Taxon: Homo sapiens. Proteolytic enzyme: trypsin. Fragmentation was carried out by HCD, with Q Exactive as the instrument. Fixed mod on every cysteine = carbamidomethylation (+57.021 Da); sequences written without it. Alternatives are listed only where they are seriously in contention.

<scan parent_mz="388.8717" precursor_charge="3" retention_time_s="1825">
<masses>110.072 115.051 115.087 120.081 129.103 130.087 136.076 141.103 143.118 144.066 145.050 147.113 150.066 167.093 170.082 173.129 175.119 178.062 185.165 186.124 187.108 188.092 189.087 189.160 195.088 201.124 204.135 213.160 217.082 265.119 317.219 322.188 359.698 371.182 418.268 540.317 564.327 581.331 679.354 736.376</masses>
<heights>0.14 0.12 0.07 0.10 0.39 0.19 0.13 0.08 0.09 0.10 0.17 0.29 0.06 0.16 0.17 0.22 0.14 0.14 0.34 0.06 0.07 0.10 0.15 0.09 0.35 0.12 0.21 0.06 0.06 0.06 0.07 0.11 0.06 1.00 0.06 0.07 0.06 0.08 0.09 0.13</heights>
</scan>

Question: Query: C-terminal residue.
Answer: R, arginine.

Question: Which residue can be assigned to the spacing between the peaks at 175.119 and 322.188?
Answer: The gap equals 147.069 and corresponds to phenylalanine (F), which has a residue mass of 147.068.

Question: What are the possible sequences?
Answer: LVDTGDK[GG]FR, near certain

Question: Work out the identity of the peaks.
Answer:
  185.165 a_2
  175.119 y_1
  736.376 y_5
  322.188 y_2
  120.081 F immonium
  679.354 y_4
  213.160 b_2
  564.327 y_3

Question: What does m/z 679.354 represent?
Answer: The signal at m/z 679.354 is annotated y_4: the last 4 residues (DKFR), charge 1+.

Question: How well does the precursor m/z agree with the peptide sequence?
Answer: The mass error is -0.2 ppm, as the calculated m/z is 388.8718.

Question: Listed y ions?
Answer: y1, y2, y3, y4 and y5.